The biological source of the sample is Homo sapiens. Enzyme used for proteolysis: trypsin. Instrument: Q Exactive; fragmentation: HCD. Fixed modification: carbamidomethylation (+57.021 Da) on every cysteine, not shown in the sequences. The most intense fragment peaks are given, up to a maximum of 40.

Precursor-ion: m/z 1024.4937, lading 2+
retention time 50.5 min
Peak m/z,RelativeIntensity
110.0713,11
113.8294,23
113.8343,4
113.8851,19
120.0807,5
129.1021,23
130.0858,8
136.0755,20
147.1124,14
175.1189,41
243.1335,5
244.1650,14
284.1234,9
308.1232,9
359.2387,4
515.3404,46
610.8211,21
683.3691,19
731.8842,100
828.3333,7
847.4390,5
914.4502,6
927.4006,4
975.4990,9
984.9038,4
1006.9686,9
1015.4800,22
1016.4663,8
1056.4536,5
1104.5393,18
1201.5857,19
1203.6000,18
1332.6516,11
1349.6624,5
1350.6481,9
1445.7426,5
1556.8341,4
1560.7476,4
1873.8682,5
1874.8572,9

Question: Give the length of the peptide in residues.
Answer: Number of residues: 17.

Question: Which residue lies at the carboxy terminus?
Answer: That is arginine (R).

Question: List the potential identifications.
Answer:
- GYSYDLEVEQAYDLARR: 99%

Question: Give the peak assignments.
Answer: 136.0755 Imm-Y, 175.1189 y1, 243.1335 LE internal, 308.1232 b3, 515.3404 y4, 610.8211 y10^2+, 731.8842 y12^2+, 828.3333 b7, 847.4390 y7-NH3, 914.4502 y15^2+, 927.4006 b8, 975.4990 y8-NH3, 1015.4800 parent-H2O^2+, 1056.4536 b9, 1104.5393 y9-NH3, 1203.6000 y10-NH3, 1332.6516 y11-NH3, 1349.6624 y11, 1445.7426 y12-NH3, 1560.7476 y13-NH3, 1873.8682 b16, 1874.8572 b16 iso1

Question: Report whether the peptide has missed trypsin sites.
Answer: The count is 1, after R16.

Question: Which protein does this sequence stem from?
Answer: Proteasome subunit beta type-5 (PSMB5, P28074), residues 201 to 217.

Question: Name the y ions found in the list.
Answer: y1, y4, y10, y11, y12 and y15.